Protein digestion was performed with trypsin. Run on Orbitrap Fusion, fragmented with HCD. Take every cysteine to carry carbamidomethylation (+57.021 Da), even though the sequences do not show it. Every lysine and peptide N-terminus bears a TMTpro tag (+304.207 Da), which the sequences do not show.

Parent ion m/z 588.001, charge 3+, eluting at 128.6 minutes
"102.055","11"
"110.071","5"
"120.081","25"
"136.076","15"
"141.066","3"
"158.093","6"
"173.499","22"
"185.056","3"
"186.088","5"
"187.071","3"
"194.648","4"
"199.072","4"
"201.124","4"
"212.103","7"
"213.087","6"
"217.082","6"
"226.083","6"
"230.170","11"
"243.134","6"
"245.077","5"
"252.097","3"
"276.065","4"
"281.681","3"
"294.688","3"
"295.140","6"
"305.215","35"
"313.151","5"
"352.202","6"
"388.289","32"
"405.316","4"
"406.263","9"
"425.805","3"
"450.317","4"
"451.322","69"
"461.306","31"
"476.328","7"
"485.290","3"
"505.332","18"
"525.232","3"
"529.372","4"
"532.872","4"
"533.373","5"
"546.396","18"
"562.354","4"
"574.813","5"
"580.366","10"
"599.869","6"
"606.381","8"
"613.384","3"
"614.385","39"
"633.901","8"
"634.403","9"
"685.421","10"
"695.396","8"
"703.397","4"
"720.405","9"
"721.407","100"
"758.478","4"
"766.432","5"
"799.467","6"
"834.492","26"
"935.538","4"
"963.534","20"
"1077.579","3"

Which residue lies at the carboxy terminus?
K (lysine).

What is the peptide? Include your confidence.
* TVTDLENAYK (high)

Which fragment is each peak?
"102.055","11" [E immonium]
"110.071","5" [?]
"120.081","25" [?]
"136.076","15" [Y immonium]
"141.066","3" [?]
"158.093","6" [int NA-CO]
"173.499","22" [?]
"185.056","3" [?]
"186.088","5" [int NA]
"187.071","3" [?]
"194.648","4" [?]
"199.072","4" [int TD-H2O]
"201.124","4" [int VT]
"212.103","7" [?]
"213.087","6" [?]
"217.082","6" [int TD]
"226.083","6" [?]
"230.170","11" [?]
"243.134","6" [int LE]
"245.077","5" [?]
"252.097","3" [?]
"276.065","4" [?]
"281.681","3" [?]
"294.688","3" [?]
"295.140","6" [?]
"305.215","35" [tag ion]
"313.151","5" [?]
"352.202","6" [?]
"388.289","32" [?]
"405.316","4" [?]
"406.263","9" [b1+]
"425.805","3" [?]
"450.317","4" [?]
"451.322","69" [y1+]
"461.306","31" [?]
"476.328","7" [?]
"485.290","3" [?]
"505.332","18" [b2+]
"525.232","3" [?]
"529.372","4" [?]
"532.872","4" [?]
"533.373","5" [?]
"546.396","18" [?]
"562.354","4" [?]
"574.813","5" [?]
"580.366","10" [?]
"599.869","6" [?]
"606.381","8" [b3+]
"613.384","3" [?]
"614.385","39" [y2+]
"633.901","8" [?]
"634.403","9" [?]
"685.421","10" [y3+]
"695.396","8" [?]
"703.397","4" [b4-H2O+]
"720.405","9" [?]
"721.407","100" [b4+]
"758.478","4" [?]
"766.432","5" [?]
"799.467","6" [y4+]
"834.492","26" [b5+]
"935.538","4" [a6+]
"963.534","20" [b6+]
"1077.579","3" [b7+]